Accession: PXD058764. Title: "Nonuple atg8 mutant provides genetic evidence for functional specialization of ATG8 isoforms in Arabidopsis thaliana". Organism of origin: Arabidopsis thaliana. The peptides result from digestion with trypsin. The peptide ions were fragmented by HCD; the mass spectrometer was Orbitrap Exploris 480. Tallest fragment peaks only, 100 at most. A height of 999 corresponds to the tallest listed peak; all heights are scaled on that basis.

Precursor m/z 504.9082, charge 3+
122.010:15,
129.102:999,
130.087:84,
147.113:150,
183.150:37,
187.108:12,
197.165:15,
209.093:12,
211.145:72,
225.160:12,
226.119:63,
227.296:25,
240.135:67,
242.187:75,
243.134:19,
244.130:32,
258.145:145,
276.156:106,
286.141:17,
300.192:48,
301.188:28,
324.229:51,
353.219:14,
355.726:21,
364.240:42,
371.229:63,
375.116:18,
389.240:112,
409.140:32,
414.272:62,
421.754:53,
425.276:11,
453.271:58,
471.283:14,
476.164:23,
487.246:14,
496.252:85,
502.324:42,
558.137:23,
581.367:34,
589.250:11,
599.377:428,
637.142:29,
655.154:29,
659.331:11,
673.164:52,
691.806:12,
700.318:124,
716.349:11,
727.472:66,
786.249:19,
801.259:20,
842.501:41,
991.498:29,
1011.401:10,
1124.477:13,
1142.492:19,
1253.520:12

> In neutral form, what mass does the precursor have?
1511.703 Da; that is (m/z − 1.00728) times 3.

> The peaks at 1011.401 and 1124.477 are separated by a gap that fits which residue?
The gap is 113.076, which matches leucine or isoleucine (L/I), residue mass 113.084.

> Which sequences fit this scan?
LKEC(+47.98)C(+45.99)DKPLLEK
Confidence: fairly confident

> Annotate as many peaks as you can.
y1-H2O at 129.102 | y1-NH3 at 130.087 | y1 at 147.113 | PL-CO internal at 183.150 | PL internal at 211.145 | b2-NH3 at 225.160 | b2 at 242.187 | LE internal at 243.134 | DK internal at 244.130 | y2-H2O at 258.145 | y2 at 276.156 | y5^2 at 300.192 | PLL internal at 324.229 | b3-H2O at 353.219 | y6-NH3^2 at 355.726 | y6^2 at 364.240 | b3 at 371.229 | y3 at 389.240 | KEC(+47.98) internal at 409.140 | y7^2 at 421.754 | PLLE internal at 453.271 | y8-H2O^2 at 487.246 | y8^2 at 496.252 | y4 at 502.324 | KEC(+47.98)C(+45.99) internal at 558.137 | y5-H2O at 581.367 | y5 at 599.377 | y11-NH3^2 at 691.806 | y11^2 at 700.318 | y6 at 727.472 | b6 at 786.249 | y7 at 842.501 | y8 at 991.498 | b8 at 1011.401 | b9 at 1124.477 | y9 at 1142.492 | y10-H2O at 1253.520

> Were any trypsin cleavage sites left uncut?
1 missed: after K2.

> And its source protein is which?
Albumin (ALB, P02769, Bos taurus), residues 298 to 309.

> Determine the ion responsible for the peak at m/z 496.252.
Peak m/z 496.252 -> y8^2: the last 8 residues (CDKPLLEK), charge 2+.